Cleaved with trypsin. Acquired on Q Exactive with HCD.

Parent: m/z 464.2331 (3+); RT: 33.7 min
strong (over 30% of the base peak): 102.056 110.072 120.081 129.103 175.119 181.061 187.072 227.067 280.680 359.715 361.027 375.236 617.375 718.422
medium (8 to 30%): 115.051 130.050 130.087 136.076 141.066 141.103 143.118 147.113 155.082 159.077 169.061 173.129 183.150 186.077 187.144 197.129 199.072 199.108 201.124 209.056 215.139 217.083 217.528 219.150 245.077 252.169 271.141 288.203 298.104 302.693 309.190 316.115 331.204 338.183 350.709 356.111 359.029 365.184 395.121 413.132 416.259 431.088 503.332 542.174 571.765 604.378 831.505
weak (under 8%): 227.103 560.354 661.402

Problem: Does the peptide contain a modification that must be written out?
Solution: Yes, the peptide bears a diglycine remnant of ubiquitin on K8.

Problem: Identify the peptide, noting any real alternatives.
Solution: EDEGEITK(gg)SLR [99%]

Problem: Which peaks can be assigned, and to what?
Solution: a1+ at 102.056; y1+ at 175.119; a2+ at 217.083; b2-H2O+ at 227.067; b2+ at 245.077; y2+ at 288.203; internal EGE-H2O at 298.104; y4++ at 309.190; internal EGE at 316.115; y5-H2O++ at 350.709; b3-H2O+ at 356.111; y5++ at 359.715; y3+ at 375.236; b4-H2O+ at 413.132; y6++ at 416.259; b5-H2O+ at 542.174; y4+ at 617.375; y5+ at 718.422; y6+ at 831.505

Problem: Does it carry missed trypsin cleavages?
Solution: No.